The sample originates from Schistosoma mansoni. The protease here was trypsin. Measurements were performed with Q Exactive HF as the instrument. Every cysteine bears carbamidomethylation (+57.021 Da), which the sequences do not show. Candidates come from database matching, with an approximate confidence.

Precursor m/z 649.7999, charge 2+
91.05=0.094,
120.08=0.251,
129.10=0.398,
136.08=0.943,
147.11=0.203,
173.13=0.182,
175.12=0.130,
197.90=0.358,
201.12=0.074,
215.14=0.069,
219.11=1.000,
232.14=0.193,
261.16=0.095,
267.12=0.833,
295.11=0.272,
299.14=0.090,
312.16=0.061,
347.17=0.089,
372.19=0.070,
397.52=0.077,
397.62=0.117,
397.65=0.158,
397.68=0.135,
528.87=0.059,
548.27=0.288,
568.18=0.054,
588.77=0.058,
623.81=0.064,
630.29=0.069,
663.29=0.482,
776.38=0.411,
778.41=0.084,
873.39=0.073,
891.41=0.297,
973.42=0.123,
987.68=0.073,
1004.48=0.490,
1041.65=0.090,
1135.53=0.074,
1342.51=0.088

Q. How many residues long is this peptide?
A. It contains 11 residues.

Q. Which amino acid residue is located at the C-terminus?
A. K, that is, lysine.

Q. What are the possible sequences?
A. YMIDLDGTENK
Chance of being right: 99%

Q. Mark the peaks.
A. y1-H2O 129.10, immonium Y 136.08, y1 147.11, y2 261.16, a2 267.12, b2 295.11, y3-H2O 372.19, y5 548.27, y6 663.29, y7 776.38, y8-H2O 873.39, y8 891.41, y9 1004.48, y10 1135.53